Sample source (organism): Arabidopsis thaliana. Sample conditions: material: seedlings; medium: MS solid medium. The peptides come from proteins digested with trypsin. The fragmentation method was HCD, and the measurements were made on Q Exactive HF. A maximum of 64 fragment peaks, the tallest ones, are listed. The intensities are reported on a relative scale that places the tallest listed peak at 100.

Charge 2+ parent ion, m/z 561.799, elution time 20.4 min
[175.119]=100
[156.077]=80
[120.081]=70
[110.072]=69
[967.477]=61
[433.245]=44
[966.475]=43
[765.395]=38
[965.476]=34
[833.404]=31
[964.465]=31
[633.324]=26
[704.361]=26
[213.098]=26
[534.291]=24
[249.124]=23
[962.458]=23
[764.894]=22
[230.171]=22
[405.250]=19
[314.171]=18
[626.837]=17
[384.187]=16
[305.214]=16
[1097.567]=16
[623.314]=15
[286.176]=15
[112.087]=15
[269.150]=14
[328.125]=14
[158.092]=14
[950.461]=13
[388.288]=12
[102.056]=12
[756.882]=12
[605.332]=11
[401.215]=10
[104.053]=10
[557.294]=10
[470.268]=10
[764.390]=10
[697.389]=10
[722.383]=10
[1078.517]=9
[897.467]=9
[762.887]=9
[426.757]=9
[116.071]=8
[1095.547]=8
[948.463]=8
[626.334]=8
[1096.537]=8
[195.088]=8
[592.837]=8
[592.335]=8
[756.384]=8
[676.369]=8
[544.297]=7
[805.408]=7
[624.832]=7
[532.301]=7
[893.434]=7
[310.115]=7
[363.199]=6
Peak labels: 175.119 is y1+ +R, 401.215 is y3+ +PE, 623.314 is b3+ +[TMTpro]-ASC[Carbamidomethyl], 722.383 is b4+ +V, 158.092 is y1-NH3+, 384.187 is y3-NH3+, 102.056 is immonium E, 112.087 is immonium R-NH3, 305.214 is whole tag
ID: [TMTpro]-ASC[Carbamidomethyl]VPER
Certainty: medium
Observed mass: 1121.583 Da